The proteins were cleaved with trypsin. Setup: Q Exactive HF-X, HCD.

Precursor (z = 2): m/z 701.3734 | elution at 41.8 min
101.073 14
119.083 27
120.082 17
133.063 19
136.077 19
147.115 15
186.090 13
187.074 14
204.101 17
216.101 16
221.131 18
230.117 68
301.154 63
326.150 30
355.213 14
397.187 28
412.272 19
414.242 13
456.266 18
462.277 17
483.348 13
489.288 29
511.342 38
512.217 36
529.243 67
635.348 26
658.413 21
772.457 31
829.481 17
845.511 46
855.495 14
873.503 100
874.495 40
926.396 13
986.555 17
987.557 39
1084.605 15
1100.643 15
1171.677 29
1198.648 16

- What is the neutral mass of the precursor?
  Taking the proton mass 1.00728 off the m/z and then multiplying by 2 gives 1400.732 Da.

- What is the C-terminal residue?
  N = asparagine.

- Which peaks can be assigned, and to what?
  y1 133.063 | y2 204.101 | y6 529.243 | b4 412.272 | b5 511.342 | b6 658.413 | b7 772.457 | b8 873.503 | b11 1084.605 | b12 1198.648 | b13++ 635.348 | y2-H2O 186.090 | y2-NH3 187.074 | y6-NH3 512.217 | b8-H2O 855.495 | a5 483.348 | a8 845.511 | internal NT 216.101 | internal PGGN 326.150 | internal PGGNA 397.187 | imm F 120.082

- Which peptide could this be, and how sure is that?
  RGVVVFNTPGGNAN (99%)

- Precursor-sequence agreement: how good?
  The calculated m/z is 701.3653, so the error is +11.5 ppm.